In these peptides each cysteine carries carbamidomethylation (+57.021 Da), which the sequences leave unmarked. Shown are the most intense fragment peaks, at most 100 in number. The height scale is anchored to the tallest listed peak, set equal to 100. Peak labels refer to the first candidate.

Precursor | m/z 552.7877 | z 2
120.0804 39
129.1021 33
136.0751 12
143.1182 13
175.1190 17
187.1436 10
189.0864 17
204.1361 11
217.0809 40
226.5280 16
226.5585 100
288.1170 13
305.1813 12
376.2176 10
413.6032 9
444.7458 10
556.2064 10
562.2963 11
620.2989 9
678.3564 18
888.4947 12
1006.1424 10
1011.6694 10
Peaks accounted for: {"217.0809": "b2", "129.1021": "y1-H2O", "189.0864": "a2", "288.1170": "b3", "888.4947": "y9", "305.1813": "y3", "204.1361": "y2", "562.2963": "y5", "376.2176": "y4", "444.7458": "y9++"}
Best candidate: TDAAALWATGK - confident, 99%
Chemical formula: C49H77N13O16
Share of listed intensity explained: 38%
Bonds covered: 6 of 10
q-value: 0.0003
Residues whose order the peaks leave open: T1-D2, A4-L6, G10-K11

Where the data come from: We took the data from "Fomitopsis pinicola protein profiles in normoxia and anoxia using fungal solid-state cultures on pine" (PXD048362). The material is from Fomitopsis pinicola. The proteins had been digested by trypsin. Instrument used: Orbitrap Exploris 480.